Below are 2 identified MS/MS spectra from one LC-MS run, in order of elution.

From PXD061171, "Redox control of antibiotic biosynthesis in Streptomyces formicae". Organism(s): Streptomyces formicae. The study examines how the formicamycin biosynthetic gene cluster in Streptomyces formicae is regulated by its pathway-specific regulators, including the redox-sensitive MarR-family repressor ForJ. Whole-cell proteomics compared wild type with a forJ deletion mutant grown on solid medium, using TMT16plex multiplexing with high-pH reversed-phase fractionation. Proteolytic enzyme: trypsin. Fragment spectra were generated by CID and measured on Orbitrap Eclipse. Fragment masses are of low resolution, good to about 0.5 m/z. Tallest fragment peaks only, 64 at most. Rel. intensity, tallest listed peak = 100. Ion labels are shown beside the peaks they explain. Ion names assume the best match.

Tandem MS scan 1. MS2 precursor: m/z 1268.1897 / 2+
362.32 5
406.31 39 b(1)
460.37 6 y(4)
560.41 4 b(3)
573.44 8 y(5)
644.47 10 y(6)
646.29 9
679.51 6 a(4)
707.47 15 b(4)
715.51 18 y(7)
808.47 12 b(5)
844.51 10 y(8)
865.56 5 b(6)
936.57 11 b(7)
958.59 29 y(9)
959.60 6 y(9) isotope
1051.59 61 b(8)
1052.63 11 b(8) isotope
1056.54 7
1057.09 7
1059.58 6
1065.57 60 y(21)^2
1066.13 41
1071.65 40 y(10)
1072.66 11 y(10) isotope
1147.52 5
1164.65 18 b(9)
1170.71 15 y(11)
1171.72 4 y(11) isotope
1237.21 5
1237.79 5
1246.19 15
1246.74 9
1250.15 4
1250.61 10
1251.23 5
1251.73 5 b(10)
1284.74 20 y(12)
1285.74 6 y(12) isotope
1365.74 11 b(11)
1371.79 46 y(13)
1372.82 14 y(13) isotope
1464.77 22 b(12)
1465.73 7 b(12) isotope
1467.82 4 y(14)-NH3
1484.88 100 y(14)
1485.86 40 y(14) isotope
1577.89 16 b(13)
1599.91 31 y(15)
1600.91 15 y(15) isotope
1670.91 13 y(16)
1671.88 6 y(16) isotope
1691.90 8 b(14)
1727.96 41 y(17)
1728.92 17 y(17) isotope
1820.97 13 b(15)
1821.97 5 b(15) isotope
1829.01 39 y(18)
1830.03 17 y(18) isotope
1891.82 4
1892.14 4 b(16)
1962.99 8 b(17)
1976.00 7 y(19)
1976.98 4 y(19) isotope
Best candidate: [TMTpro]-TPGFTGADLSNVLNEAALLTAR
ID confidence: 99%
Calculated mass: 2534.3665 Da; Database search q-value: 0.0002; Precursor neutral mass: 2534.365 Da

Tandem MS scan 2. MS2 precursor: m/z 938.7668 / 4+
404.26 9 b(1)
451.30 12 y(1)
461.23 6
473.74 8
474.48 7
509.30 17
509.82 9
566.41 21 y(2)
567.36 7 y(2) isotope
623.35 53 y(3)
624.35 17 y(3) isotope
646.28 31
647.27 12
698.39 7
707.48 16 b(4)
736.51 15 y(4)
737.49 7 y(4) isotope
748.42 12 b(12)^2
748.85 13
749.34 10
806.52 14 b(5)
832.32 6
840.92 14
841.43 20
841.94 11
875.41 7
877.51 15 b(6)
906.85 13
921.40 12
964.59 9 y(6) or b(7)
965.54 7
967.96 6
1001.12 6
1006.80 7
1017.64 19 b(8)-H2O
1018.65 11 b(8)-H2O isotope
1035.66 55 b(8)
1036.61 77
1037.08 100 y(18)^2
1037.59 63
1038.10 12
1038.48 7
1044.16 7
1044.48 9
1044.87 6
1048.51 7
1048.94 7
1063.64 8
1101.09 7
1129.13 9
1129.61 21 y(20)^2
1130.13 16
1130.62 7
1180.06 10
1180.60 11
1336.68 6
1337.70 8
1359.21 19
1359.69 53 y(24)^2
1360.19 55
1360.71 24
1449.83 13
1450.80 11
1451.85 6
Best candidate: [TMTpro]-VVGFVASAPDFTGQPGVINGASELLGEVLGDK[TMTpro]
ID confidence: 99%
Calculated mass: 3751.0329 Da; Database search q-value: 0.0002; Precursor neutral mass: 3751.038 Da